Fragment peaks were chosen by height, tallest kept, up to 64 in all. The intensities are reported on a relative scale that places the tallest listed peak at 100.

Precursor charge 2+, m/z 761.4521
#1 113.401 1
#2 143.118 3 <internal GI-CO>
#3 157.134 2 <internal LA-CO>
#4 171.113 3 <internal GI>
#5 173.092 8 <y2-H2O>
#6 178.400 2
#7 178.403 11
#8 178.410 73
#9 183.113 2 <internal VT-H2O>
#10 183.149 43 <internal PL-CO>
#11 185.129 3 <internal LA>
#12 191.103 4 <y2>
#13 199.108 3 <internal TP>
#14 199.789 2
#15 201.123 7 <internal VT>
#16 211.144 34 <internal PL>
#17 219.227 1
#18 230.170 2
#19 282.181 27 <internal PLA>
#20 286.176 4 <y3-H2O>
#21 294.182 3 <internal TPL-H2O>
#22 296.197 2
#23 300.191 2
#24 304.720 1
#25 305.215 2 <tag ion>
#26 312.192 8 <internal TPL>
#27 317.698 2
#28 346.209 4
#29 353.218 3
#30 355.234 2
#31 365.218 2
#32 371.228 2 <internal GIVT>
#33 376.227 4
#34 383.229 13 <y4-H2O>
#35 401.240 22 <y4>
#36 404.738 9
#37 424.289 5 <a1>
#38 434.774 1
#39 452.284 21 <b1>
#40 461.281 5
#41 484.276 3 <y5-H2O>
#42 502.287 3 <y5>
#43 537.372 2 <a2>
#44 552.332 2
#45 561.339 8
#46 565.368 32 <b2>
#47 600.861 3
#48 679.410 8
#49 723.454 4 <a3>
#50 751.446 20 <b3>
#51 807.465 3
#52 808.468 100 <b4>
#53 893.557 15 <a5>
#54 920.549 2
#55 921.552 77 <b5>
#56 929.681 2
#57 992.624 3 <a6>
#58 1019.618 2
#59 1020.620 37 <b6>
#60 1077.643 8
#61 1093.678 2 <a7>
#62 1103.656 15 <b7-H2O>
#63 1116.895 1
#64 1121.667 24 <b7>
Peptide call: (tmtpro)-FLWGIVTPLAT (99%)
Modified residues: a TMTpro tag on the N-terminus
Molecular formula: C69[13C]7H117N13[15N]2O17
Explained intensity: 77%
Bond coverage: 8 of 10
Peptide ends: one end was not made by the enzyme

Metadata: Derived from Homo sapiens. Experimental condition: strain: HCT116; material: cell lysate; extract: soluble fraction after 48-58 °C heat gradient; multiplexed treatments: water control, O-acetyl-ADP-ribose, ADP-ribose, nicotinamide, NAD, AMP (1 mM each). The sample was digested using trypsin. Fragmentation: HCD; instrument: Orbitrap Fusion Lumos.